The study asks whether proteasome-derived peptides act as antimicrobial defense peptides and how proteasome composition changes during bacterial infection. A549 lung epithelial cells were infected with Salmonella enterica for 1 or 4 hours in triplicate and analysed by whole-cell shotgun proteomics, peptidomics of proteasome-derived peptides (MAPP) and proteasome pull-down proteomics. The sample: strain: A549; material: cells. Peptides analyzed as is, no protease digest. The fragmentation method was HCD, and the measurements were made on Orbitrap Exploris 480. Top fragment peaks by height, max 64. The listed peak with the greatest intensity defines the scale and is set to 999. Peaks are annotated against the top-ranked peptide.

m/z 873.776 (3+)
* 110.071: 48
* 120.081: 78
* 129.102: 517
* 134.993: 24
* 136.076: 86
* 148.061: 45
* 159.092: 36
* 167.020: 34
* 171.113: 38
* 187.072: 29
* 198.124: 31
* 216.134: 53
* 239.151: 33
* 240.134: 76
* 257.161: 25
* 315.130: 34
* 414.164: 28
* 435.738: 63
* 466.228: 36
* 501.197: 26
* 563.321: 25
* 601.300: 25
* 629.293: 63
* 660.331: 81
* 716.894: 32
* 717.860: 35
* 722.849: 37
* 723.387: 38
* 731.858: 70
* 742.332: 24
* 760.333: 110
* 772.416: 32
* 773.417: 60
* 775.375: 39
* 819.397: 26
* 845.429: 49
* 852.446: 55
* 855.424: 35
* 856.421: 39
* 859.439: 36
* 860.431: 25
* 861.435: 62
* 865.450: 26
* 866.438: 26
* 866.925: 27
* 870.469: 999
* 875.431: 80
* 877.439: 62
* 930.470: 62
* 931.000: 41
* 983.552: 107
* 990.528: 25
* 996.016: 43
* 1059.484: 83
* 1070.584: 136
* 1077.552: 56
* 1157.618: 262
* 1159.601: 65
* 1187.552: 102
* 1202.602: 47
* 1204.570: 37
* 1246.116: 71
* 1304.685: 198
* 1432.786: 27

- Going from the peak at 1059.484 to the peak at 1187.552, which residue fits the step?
  The distance between the peaks is 128.068, which fits the residue mass of glutamine (Q), 128.059.

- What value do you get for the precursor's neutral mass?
  It comes to 2618.306 Da, via (m/z − 1.00728) × 3.

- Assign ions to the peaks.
  148.061 y1 +E
660.331 y6
773.417 y7 +L
870.469 y8 +P
435.738 y8²⁺
983.552 y9 +L
1070.584 y10 +S
1157.618 y11 +S
1304.685 y12 +F
1432.786 y13 +K
716.894 y13²⁺
996.016 y18²⁺
1077.552 y19²⁺ +Y
1202.602 y21²⁺ +SY
1246.116 y22²⁺ +S
216.134 b2 +KS
466.228 b4 +SY
629.293 b5 +Y
760.333 b6 +M
1059.484 b9 +IGE
1187.552 b10 +Q
731.858 b12²⁺ +KF
775.375 b13²⁺ +S
875.431 b15²⁺ +SL
772.416 y14-NH3²⁺
865.450 y16-NH3²⁺
198.124 b2-H2O
722.849 b12-H2O²⁺
866.925 b15-NH3²⁺
601.300 a5
171.113 internal IG
187.072 internal GE
257.161 internal QK
315.130 internal GEQ
414.164 internal SYY
501.197 internal SSYY
120.081 immonium F
136.076 immonium Y

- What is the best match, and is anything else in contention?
  KSSYYMIGEQKFSSLPLGREAVE (prob. 99%)

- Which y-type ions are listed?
  y1, y6, y7, y8, y9, y10, y11, y12, y13, y18, y19, y21 and y22.

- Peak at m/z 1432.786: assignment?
  The annotation at m/z 1432.786 is y13, which stands for the last 13 residues (KFSSLPLGREAVE), charge 1+.

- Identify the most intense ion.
  The signal at m/z 870.469 is annotated y8: the last 8 residues (PLGREAVE), charge 1+.